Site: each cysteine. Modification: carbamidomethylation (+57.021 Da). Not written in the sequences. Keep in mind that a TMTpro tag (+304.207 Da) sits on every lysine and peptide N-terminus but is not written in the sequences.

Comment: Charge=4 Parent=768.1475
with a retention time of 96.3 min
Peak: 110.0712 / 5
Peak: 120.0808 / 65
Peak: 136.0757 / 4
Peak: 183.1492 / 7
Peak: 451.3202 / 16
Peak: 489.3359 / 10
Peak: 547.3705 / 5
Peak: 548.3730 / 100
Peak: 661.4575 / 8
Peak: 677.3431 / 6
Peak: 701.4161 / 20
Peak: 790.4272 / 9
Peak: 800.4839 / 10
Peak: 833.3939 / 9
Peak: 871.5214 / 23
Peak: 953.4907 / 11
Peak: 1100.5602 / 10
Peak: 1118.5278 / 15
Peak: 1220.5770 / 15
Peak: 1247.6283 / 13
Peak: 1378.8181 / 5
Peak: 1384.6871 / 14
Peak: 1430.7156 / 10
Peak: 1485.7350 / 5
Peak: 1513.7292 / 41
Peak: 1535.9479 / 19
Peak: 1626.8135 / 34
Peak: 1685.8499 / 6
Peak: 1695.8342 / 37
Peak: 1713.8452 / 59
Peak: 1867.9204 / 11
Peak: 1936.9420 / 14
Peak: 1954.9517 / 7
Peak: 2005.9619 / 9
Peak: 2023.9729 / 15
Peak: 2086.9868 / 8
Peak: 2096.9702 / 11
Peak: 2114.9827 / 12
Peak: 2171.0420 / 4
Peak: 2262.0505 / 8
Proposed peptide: DQELYFFHELSPGSCFFLPK
Est. probability: 99%
Could also be: none close
PTMs: only the fixed ones; Elemental formula: C133[13C]14H211N27[15N]4O38S; Calculated mass: 3068.5603 Da; Intensity explained: 74%; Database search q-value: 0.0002; Observed mass: 3068.561 Da; Stretches of unproven order: D1-E3, P12-G13
Interpreted peaks:
110.0712,imm. H
120.0808,imm. F
136.0757,imm. Y
451.3202,y1
548.3730,y2
661.4575,y3
677.3431,b3
790.4272,b4
953.4907,b5
1100.5602,b6
1247.6283,b7
1384.6871,b8
1485.7350,a9
1513.7292,b9
1626.8135,b10
1685.8499,a11
1695.8342,b11-H2O
1713.8452,b11
1867.9204,b13
1936.9420,b14-H2O
1954.9517,b14
2086.9868,a15
2096.9702,b15-H2O
2114.9827,b15
2262.0505,b16

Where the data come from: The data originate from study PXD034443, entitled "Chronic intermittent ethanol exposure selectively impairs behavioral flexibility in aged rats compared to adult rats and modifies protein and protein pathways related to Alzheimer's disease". Sample source (organism): Rattus norvegicus. Digestion of the proteins employed trypsin. The instrument was Q Exactive HF.